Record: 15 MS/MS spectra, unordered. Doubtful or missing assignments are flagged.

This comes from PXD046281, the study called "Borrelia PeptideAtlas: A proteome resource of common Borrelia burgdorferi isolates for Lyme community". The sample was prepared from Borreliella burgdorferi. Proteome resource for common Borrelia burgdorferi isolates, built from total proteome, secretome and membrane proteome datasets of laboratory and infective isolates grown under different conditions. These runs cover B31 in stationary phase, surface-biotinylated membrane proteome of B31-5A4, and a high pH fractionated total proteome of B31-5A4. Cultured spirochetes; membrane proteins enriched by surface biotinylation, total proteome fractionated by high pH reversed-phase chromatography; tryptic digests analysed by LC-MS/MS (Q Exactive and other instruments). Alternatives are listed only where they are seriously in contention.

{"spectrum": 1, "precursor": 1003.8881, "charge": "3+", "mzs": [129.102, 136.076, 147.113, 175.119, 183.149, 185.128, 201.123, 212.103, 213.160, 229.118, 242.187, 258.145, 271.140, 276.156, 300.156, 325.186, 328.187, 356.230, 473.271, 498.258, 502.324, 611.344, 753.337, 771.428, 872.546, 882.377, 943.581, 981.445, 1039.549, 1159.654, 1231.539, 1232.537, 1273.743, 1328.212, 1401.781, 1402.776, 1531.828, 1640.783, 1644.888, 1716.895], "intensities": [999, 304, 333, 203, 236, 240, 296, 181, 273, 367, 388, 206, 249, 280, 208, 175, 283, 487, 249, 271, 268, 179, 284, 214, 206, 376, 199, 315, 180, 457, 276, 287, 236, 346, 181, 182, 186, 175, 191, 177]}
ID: no reliable match

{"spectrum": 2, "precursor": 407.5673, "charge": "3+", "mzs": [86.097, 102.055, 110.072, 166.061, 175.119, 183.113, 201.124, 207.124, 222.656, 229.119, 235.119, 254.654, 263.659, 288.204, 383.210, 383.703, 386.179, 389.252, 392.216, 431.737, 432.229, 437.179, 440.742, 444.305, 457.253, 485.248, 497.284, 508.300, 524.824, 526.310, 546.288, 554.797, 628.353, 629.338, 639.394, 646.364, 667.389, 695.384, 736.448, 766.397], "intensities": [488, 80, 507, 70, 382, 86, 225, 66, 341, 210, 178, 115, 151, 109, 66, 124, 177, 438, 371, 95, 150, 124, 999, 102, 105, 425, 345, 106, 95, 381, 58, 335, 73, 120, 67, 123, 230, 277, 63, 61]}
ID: (+42.01)-EGRVPLHTLR at M+1
Conf.: 90%
Modifications: acetylation on the N-terminus; Calculated mass: 1218.6833 Da
Annotated peaks: imm(H) = 110.07 | imm(L/I) = 86.10 | y3 = 389.25 | y1 = 175.12 | y4 = 526.31 | y4^2 = 263.66 | y4-H2O^2 = 254.65 | y2 = 288.20 | y4-H2O = 508.30 | y9^2 = 524.82 | imm(E) = 102.06 | y5 = 639.39 | y6 = 736.45

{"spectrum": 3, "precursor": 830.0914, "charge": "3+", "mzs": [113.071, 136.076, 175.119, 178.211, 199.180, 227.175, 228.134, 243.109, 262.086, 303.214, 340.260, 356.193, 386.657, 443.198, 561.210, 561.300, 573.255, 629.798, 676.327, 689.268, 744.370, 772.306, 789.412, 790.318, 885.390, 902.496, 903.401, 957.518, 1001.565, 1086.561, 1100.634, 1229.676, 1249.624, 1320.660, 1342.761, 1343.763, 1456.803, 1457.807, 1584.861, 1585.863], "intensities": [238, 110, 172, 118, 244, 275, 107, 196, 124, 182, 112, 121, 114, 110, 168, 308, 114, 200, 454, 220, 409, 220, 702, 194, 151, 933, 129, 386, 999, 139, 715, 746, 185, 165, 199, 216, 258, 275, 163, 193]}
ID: not identified

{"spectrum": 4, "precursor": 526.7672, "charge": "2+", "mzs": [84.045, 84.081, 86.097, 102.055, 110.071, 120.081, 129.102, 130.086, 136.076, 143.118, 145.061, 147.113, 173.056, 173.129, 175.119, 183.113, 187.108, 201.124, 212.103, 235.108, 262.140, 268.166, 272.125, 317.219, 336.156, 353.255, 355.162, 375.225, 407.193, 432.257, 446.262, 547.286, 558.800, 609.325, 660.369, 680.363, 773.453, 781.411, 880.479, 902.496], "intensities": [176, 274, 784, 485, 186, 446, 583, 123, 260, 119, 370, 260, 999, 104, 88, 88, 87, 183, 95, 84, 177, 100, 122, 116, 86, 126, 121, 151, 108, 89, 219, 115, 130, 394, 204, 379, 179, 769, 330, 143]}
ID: (+42.01)-EVTAYALDK at M+1
Conf.: 90%
Modifications: acetylation on the N-terminus; Calculated mass: 1050.5233 Da
Annotated peaks: imm(L/I) = 86.10 | y7 = 781.41 | y1-H2O = 129.10 | imm(E) = 102.06 | y5 = 609.33 | y6 = 680.36 | y8 = 880.48 | imm(K-NH3) = 84.08 | imm(Y) = 136.08 | y1 = 147.11 | y4 = 446.26 | y2 = 262.14 | imm(E-H2O) = 84.05 | y3 = 375.23 | y1-NH3 = 130.09 | internal TAYA = 407.19 | internal TAY = 336.16

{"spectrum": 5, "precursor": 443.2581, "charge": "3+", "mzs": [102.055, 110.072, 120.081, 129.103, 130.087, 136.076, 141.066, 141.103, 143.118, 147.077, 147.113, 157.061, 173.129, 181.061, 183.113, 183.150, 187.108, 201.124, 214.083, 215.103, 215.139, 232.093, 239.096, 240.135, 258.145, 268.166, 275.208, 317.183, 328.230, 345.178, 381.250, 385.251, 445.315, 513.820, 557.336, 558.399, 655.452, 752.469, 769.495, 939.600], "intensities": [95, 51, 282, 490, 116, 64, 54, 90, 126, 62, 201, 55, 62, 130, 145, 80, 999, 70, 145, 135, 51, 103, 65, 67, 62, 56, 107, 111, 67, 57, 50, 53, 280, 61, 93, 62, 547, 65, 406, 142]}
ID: N(+0.98)VSSGINPIGIKK
Conf.: 99%
Modifications: deamidation on N1; Calculated mass: 1326.7507 Da
Annotated peaks: a2 = 187.11 | y6 = 655.45 | y1-H2O = 129.10 | y7 = 769.50 | y4 = 445.32 | y1 = 147.11 | internal SSG-H2O = 214.08 | y9 = 939.60 | b2 = 215.10 | y1-NH3 = 130.09 | y2 = 275.21 | internal SSG = 232.09 | y11^2 = 557.34 | internal SGI-H2O = 240.14 | y6^2 = 328.23 | y7-NH3 = 752.47 | internal SGI = 258.15 | y5 = 558.40 | y10^2 = 513.82 | internal SSGI = 345.18 | internal PIG = 268.17 | y7^2 = 385.25 | internal PIGI = 381.25

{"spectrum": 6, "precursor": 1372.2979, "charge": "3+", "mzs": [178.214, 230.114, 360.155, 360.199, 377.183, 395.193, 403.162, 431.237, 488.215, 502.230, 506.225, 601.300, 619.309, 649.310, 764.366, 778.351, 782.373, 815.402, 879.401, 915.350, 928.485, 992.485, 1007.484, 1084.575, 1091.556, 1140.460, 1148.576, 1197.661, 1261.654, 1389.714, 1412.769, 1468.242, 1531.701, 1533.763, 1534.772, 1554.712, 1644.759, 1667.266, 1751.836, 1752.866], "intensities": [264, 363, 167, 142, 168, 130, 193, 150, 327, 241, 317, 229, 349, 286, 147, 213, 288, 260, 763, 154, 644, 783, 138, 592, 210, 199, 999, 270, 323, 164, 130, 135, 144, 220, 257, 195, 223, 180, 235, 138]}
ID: no reliable match

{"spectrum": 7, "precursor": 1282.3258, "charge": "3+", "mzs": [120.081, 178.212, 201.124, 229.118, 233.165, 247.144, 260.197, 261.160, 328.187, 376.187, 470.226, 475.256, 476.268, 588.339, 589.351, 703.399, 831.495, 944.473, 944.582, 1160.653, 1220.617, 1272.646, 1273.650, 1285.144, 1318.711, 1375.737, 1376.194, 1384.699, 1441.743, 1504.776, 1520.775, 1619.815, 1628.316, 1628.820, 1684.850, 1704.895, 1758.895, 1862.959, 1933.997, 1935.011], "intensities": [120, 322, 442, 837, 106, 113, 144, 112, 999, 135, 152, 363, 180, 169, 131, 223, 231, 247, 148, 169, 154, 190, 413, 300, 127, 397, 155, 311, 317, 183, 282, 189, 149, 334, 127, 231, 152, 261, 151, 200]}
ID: unknown

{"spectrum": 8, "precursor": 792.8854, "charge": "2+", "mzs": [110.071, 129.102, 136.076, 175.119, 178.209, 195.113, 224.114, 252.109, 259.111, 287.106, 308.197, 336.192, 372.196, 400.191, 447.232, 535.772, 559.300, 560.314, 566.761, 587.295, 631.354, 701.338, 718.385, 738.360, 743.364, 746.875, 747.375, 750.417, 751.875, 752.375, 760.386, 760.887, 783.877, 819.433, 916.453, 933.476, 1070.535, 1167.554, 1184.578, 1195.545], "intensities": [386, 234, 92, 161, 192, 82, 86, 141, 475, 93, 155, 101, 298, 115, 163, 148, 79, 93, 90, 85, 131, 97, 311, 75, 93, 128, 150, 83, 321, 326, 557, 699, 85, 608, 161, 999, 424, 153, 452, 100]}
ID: (+42.01)-MIINHNTSAINASR at M+1
Conf.: 85%
Other contenders: (+42.01)-MIIN(+0.98)HNTSAINASR, probability 5%
Deamidation and a 13C precursor both add about 1 Da.
Modifications: acetylation on the N-terminus; Calculated mass: 1582.7886 Da
Annotated peaks under the best match: y9 = 933.48 | y8 = 819.43 | y11 = 1184.58 | y10 = 1070.54 | imm(H) = 110.07 | y7 = 718.39 | y4 = 447.23 | y1 = 175.12 | y9-NH3 = 916.45 | y11-NH3 = 1167.55 | y10^2 = 535.77 | internal NH = 252.11 | y6 = 631.35 | y5 = 560.31 | internal NH-CO = 224.11

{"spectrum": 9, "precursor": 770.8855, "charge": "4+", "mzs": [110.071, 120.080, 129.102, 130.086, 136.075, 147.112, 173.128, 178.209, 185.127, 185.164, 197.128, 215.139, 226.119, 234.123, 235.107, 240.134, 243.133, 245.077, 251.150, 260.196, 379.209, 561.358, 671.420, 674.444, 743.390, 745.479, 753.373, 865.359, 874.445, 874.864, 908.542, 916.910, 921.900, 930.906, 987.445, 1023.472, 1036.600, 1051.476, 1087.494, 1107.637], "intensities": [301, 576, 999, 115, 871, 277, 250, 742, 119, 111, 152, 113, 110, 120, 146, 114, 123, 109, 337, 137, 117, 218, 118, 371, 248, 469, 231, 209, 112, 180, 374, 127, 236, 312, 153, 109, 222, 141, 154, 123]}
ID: none found

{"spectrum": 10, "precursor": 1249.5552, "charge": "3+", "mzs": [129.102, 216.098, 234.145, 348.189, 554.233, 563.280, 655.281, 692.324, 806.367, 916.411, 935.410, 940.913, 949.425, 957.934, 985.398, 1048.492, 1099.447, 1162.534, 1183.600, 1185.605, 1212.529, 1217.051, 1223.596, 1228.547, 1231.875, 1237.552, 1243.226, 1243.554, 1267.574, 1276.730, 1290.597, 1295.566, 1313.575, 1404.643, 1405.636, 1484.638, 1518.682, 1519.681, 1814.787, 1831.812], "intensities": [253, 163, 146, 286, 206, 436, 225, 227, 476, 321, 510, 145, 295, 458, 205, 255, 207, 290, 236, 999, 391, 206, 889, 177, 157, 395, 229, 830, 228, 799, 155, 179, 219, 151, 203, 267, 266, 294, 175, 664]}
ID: NTSNHTNSENLTGNSTKNPSENNQNLENESQNSK at M+1
Conf.: 90%
Modifications: none; Calculated mass: 3744.6444 Da
Annotated peaks: precursor-NH3^3 = 1243.55 | y16 = 1831.81 | y8 = 935.41 | y7 = 806.37 | b18^2 = 957.93 | y5 = 563.28 | b11 = 1212.53 | y16^2 = 916.41 | b18-NH3^2 = 949.43 | y13 M+1 = 1519.68 | y10 = 1162.53 | y3 = 348.19 | b14 = 1484.64 | y13 = 1518.68 | y9 = 1048.49 | y1-H2O = 129.10 | precursor-H2O^3 = 1243.23 | y23^2 = 1267.57 | y6 = 692.32 | b6 = 655.28 | b12 = 1313.58 | b10 = 1099.45 | b5 = 554.23 | y22^2 = 1217.05 | b9 = 985.40 | y12 M+1 = 1405.64 | b12-H2O = 1295.57 | b23^2 = 1228.55 | y16-NH3 = 1814.79 | b2 = 216.10 | y11 = 1290.60 | y12 = 1404.64 | y2 = 234.15

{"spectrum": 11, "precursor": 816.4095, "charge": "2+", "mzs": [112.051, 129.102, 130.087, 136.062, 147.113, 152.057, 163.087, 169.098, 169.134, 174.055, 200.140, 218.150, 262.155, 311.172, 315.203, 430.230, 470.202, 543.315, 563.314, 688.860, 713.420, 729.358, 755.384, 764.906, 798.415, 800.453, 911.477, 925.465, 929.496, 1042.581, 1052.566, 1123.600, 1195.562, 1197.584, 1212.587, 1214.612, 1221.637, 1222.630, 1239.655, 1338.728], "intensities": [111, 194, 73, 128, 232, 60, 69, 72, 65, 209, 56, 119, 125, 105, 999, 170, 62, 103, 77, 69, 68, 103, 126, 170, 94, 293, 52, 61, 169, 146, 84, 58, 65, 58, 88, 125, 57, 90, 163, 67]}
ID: (+42.01)-W(+15.99)VNMIESGIIDPAK at M+1
Conf.: 80%
Other contenders: (+42.01)-W(+15.99)VN(+0.98)MIESGIIDPAK, probability 5%; (+42.01)-WVN(+0.98)M(+15.99)IESGIIDPAK, probability 5%
Annotated peaks under the best match: y3 = 315.20 | y8 = 800.45 | y1 = 147.11 | y1-H2O = 129.10 | y4 = 430.23 | y9 = 929.50 | y10 = 1042.58 | y2 = 218.15 | y5 = 543.32 | y1-NH3 = 130.09 | internal PA = 169.10 | y7 = 713.42 | y2-H2O = 200.14 | y9-H2O = 911.48

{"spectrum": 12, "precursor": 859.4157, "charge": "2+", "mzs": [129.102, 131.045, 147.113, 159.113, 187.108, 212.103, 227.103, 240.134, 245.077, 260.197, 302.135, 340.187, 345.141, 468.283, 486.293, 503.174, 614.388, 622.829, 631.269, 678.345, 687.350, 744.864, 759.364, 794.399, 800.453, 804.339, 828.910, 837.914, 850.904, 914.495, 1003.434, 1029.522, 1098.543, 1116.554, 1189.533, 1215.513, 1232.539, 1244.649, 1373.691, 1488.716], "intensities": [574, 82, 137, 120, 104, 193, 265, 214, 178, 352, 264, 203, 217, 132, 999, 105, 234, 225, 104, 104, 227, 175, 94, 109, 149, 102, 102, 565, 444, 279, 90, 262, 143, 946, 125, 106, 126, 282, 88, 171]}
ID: (+42.01)-SVDEKSDNGEKPEIK at M+1
Conf.: 99%
Modifications: acetylation on the N-terminus; Calculated mass: 1715.8214 Da
Annotated peaks: y4 = 486.29 | y10 = 1116.55 | y1-H2O = 129.10 | y2 = 260.20 | y11 = 1244.65 | y8 = 914.50 | internal PE = 227.10 | y9 = 1029.52 | y5 = 614.39 | y12^2 = 687.35 | y11^2 = 622.83 | internal PEI = 340.19 | internal DE = 245.08 | y13^2 = 744.86 | y13 = 1488.72 | y7 = 800.45 | y10-H2O = 1098.54 | y1 = 147.11 | y4-H2O = 468.28 | y14^2 = 794.40 | y12-H2O^2 = 678.35 | y12 = 1373.69

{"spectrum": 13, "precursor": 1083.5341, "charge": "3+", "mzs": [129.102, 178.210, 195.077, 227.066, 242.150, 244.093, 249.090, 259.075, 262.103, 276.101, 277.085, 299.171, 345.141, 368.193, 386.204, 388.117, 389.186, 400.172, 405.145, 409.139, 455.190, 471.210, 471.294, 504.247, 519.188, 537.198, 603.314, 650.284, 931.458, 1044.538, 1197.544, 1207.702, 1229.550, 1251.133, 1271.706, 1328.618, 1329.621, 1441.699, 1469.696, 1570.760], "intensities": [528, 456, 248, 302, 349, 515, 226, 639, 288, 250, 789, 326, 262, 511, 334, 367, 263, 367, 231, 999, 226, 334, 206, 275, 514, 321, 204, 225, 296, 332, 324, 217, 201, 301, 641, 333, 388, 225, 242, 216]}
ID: no peptide assigned

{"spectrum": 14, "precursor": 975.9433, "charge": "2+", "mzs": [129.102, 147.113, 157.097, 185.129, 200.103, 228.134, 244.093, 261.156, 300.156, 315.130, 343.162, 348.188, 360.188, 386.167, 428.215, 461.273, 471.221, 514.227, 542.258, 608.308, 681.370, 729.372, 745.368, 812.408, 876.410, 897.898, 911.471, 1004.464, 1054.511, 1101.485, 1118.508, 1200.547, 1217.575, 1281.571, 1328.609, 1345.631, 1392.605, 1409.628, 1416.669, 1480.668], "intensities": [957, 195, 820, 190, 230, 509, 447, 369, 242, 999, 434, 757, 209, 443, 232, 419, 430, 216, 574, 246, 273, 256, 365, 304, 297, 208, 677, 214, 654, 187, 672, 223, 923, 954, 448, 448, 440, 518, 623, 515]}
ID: (+42.01)-IADQ(+0.98)AQYNQMHM(+15.99)LSNK
Conf.: 50%
Other contenders: (+42.01)-IADQAQYNQMHM(+15.99)LSNK at M+1, probability 40%
Deamidation and a 13C precursor both add about 1 Da.
Annotated peaks under the best match: y1-H2O = 129.10 | y10 = 1281.57 | y10-CH4SO = 1217.58 | y3 = 348.19 | y9 = 1118.51 | y9-CH4SO = 1054.51 | y12-CH4SO = 1416.67 | y11 = 1409.63 | y12 = 1480.67 | y11-CH4SO = 1345.63 | y11-NH3 = 1392.61 | y4 = 461.27 | y2 = 261.16 | y6 = 745.37 | y7-CH4SO = 812.41 | y7 = 876.41 | y6-CH4SO = 681.37 | y5 = 608.31 | y8 = 1004.46 | y1 = 147.11 | y9-NH3 = 1101.49

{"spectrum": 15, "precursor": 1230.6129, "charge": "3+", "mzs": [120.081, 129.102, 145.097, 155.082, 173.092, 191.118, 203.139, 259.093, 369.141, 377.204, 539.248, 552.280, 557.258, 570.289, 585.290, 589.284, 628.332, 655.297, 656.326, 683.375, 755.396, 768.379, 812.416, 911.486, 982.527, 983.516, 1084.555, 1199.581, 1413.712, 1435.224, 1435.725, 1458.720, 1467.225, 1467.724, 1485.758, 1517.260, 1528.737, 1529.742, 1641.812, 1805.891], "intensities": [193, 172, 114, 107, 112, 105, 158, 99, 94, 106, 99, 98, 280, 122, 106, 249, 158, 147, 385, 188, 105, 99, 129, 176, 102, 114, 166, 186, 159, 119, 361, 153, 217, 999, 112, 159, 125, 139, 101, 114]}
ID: unidentified